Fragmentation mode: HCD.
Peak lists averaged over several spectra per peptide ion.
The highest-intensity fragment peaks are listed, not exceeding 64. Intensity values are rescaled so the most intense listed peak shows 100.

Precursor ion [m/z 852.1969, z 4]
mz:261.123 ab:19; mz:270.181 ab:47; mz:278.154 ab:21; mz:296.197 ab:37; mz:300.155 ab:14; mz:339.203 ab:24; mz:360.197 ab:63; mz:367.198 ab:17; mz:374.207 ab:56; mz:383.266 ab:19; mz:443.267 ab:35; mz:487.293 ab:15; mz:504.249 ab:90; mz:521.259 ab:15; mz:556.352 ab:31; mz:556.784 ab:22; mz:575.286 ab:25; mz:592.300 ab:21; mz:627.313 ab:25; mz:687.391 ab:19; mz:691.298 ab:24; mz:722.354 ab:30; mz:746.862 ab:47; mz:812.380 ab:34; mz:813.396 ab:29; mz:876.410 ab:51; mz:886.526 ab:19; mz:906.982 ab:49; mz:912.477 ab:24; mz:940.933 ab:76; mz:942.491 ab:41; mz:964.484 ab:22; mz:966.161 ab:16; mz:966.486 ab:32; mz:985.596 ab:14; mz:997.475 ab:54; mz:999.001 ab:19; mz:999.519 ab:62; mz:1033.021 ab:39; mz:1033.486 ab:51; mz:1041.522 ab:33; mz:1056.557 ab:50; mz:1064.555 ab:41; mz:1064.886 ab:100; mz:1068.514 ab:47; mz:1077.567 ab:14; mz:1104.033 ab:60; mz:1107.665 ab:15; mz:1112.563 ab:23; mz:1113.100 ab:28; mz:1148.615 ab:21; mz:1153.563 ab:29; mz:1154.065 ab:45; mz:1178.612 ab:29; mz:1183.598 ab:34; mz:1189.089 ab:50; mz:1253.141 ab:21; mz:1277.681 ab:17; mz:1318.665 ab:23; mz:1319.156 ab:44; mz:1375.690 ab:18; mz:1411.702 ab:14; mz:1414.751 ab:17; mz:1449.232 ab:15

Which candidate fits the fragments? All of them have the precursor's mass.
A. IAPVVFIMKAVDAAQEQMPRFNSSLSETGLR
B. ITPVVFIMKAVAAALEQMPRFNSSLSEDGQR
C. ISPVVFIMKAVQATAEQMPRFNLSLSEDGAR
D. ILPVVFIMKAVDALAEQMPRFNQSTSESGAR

Option B, ITPVVFIMKAVAAALEQMPRFNSSLSEDGQR. Matched b and y fragment ions: 0 for A, 15 for B, 0 for C and 0 for D.

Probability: 99%
Ions assigned: 296.197 is PVV internal | 360.197 is y3 | 443.267 is PVVF internal | 556.352 is PVVFI internal | 687.391 is PVVFIM internal | 691.298 is y6 | 746.862 is y13++ | 812.380 is y14++ | 876.410 is y15++ | 940.933 is y16++ | 966.161 is y26+++ | 966.486 is y26+++ M+1 | 997.475 is y17++ | 1064.555 is y29+++ | 1064.886 is y29+++ M+1 | 1068.514 is y19++ | 1104.033 is y20++ | 1153.563 is y21++ | 1154.065 is y21++ M+1 | 1189.089 is y22++ | 1253.141 is y23++ | 1318.665 is y24++ | 1319.156 is y24++ M+1